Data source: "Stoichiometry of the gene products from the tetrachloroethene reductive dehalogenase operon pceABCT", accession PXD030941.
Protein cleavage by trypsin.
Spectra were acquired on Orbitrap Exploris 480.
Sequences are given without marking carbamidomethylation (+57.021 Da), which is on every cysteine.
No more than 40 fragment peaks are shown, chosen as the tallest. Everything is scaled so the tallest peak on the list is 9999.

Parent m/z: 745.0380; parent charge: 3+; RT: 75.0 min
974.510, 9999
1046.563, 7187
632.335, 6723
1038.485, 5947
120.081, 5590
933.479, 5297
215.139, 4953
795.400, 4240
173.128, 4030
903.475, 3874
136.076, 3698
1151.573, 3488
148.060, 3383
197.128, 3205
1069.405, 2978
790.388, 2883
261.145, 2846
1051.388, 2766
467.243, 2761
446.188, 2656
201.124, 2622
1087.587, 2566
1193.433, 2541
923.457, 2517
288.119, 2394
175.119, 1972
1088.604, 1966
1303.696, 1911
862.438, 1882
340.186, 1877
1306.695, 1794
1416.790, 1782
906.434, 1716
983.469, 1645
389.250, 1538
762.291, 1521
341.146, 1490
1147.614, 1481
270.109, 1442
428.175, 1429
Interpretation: SLGN[Deamidated]GVDPLEVIDQYGADTLR [0.80]; other [0.20]
Measured neutral mass: 2232.092 Da
Ion assignments: 175.119 [y1 +R], 389.250 [y3 +TL], 632.335 [y6 +GAD], 795.400 [y7 +Y], 923.457 [y8 +Q], 1038.485 [y9 +D], 1151.573 [y10 +I], 201.124 [b2 +SL], 983.469 [b10], 906.434 [y8-NH3], 173.128 [a2], 270.109 [int. ADT-H2O], 288.119 [int. ADT], 340.186 [int. PLE], 136.076 [immonium Y]